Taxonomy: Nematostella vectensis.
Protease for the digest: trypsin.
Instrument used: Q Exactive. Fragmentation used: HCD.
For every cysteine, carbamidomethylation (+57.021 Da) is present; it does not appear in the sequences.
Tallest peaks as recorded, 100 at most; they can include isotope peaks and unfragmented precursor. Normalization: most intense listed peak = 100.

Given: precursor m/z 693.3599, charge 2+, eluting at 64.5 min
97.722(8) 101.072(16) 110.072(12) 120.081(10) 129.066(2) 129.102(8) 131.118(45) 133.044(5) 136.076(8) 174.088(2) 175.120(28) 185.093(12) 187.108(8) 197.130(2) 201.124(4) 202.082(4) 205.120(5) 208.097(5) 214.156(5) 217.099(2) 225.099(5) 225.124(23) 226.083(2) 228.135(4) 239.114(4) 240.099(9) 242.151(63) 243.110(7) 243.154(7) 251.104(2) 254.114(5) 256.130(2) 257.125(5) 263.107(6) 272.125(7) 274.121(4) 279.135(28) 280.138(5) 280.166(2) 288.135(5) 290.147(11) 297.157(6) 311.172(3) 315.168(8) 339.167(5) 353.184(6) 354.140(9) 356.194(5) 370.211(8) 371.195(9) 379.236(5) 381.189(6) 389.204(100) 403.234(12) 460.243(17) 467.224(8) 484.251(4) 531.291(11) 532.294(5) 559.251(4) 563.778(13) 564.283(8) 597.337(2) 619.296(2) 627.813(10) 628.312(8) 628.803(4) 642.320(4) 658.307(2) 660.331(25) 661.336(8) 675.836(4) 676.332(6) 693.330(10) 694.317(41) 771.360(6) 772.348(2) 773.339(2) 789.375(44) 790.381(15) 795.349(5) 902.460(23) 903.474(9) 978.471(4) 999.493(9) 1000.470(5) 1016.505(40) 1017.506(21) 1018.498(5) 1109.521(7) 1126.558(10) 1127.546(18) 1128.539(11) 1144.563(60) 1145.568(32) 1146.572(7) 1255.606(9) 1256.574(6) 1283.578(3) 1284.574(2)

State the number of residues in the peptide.
The peptide has 11 residues.

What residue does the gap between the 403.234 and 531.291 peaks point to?
Difference 128.057, in line with glutamine (Q) (residue mass 128.059).

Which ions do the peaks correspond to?
175.120: y1, 290.147: y2, 403.234: y3, 531.291: y4, 660.331: y5, 789.375: y6, 902.460: y7, 1016.505: y8, 1144.563: y9, 242.151: b2, 370.211: b3, 484.251: b4, 597.337: b5, 642.320: y5-H2O, 771.360: y6-H2O, 772.348: y6-NH3, 1126.558: y9-H2O, 1127.546: y9-NH3, 563.778: y9-H2O²⁺, 1255.606: y10-NH3, 627.813: y10-H2O²⁺, 225.124: b2-NH3, 353.184: b3-NH3, 467.224: b4-NH3, 214.156: a2, 228.135: NL internal, 243.110: QN internal, 257.125: QQ internal, 356.194: QNL internal, 371.195: EQL internal, 101.072: Imm-Q, 243.154: b2+i, 532.294: y4+i, 564.283: y9-H2O²⁺+i, 628.312: y10-H2O²⁺+i, 661.336: y5+i, 790.381: y6+i, 1017.506: y8+i, 1145.568: y9+i, 1146.572: y9+2i

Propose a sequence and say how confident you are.
LQQNLEEQLDR - 99%

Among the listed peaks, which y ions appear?
y1, y2, y3, y4, y5, y6, y7, y8 and y9.